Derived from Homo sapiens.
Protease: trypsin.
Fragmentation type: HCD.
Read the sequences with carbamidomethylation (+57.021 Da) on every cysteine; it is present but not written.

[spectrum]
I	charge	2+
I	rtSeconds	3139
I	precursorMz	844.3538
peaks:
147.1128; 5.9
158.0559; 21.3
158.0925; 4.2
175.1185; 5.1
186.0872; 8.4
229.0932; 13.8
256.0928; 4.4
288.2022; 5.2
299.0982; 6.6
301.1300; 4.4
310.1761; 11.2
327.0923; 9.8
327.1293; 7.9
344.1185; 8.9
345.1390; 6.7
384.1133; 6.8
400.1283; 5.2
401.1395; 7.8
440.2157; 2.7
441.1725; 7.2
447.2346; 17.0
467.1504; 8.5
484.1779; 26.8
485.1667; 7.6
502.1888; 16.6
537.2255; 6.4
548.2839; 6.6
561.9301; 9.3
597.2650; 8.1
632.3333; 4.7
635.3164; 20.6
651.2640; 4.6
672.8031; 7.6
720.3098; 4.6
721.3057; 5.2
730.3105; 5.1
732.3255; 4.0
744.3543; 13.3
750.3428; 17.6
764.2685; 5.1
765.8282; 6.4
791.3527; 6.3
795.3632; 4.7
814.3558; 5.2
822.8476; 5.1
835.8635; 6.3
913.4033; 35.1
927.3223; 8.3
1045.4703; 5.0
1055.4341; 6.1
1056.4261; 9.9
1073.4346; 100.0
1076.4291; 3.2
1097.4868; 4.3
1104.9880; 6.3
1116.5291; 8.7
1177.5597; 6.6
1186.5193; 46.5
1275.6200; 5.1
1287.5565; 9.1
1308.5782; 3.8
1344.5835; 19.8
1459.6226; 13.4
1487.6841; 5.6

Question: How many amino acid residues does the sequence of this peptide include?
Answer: A total of 14 residues.

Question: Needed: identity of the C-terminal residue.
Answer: The residue is lysine (K).

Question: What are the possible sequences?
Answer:
* (+43.01)-NADGTICYDSTHYK [99%]

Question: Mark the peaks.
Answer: 147.1128 [y1], 158.0559 [b1], 229.0932 [b2], 301.1300 [int HY], 310.1761 [y2], 327.0923 [b3-17], 344.1185 [b3], 345.1390 [int ADGT], 384.1133 [b4-17], 401.1395 [b4], 441.1725 [int DSTH], 447.2346 [y3], 484.1779 [b5-18], 485.1667 [b5-17], 502.1888 [b5], 537.2255 [y8^2], 548.2839 [y4], 597.2650 [b6-18], 635.3164 [y5], 672.8031 [y11^2], 721.3057 [y12-18^2], 730.3105 [y12^2], 732.3255 [y6-18], 750.3428 [y6], 765.8282 [y13^2], 913.4033 [y7], 1055.4341 [y8-18], 1073.4346 [y8], 1186.5193 [y9], 1287.5565 [y10], 1344.5835 [y11], 1459.6226 [y12]

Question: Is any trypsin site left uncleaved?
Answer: It has none.